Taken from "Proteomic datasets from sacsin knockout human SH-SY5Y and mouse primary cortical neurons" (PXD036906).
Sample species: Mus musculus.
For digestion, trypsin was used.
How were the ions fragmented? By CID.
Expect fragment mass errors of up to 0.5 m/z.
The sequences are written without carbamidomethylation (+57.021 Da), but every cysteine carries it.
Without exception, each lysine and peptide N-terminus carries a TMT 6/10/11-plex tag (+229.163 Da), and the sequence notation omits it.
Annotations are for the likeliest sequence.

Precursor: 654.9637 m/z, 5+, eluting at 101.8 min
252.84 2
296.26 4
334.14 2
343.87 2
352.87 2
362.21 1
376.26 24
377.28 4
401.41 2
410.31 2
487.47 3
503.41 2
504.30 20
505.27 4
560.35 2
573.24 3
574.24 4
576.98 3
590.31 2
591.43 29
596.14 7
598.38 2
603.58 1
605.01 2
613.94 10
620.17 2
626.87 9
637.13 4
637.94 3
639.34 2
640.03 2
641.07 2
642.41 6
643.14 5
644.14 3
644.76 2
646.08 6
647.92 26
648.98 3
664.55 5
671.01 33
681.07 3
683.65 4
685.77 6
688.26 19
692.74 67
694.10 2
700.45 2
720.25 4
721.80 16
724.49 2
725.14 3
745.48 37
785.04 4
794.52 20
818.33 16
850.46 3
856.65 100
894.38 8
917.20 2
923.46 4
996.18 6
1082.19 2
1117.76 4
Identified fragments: y1 376.26 | y2 504.30 | y3 591.43 | y3(2+) 296.26 | b15(3+) 626.87 | b16(2+) 996.18 | b18(3+) 721.80 | b19(2+) 1117.76 | b19(3+) 745.48 | b20(3+) 794.52 | b23(3+) 894.38 | y16-18(3+) or b10-18(2+) 647.92 | b21(3+) or b6-18 818.33 | b22(3+) or y14-18(2+) 856.65 | y1 M+1 377.28 | y2 M+1 505.27
Putative peptide: ALTAHLYSLLQTQHALGDAFADLSQK
Certainty: confident
Modified residues: only the fixed ones
Cleavages seen: 8 of 25
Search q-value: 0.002
Species: Mus musculus